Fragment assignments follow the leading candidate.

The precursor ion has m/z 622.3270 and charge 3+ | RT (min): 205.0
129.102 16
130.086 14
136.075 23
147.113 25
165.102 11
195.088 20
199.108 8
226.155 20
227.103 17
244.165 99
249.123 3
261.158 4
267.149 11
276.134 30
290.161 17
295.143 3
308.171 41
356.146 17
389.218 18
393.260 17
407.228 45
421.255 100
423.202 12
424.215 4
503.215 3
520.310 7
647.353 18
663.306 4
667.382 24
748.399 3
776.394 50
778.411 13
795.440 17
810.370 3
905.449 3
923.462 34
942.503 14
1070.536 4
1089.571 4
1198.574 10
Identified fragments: y1-H2O = 129.102 | y1-NH3 = 130.086 | Imm-Y = 136.075 | y1 = 147.113 | b2 = 195.088 | PE-CO internal = 199.108 | y2-H2O = 226.155 | PE internal = 227.103 | y2 = 244.165 | FL internal = 261.158 | FF-CO internal = 267.149 | FQ internal = 276.134 | b3-H2O = 290.161 | FF internal = 295.143 | b3 = 308.171 | PEE internal = 356.146 | y3-H2O = 389.218 | a4 = 393.260 | y3 = 407.228 | b4 = 421.255 | FFQ internal = 423.202 | PEEF internal = 503.215 | y4 = 520.310 | b6 = 647.353 | y5 = 667.382 | a7 = 748.399 | b7 = 776.394 | y6-NH3 = 778.411 | y6 = 795.440 | b8-H2O = 905.449 | b8 = 923.462 | y7 = 942.503 | b9 = 1070.536 | y8 = 1089.571
Hits:
* HGLIPEEFFQFLYPK (secure)
Mods: none | Residues whose order the peaks leave open: H1-G2, P5-E6

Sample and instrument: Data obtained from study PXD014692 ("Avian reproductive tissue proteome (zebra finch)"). The sample is from Taeniopygia guttata. The study characterises the germline-restricted chromosome (GRC) of the zebra finch and tests whether GRC-linked gene paralogs are translated. Testes from seven males and ovaries from two females were analysed by gel-fractionated shotgun proteomics, searching for peptides specific to GRC-linked versus autosomal paralogs. The sample: run type: fraction series; extract: RIPA buffer protein extract, SDS-PAGE in-gel tryptic digest. The peptides come from proteins digested with trypsin. Instrument = Q Exactive; fragmentation = HCD.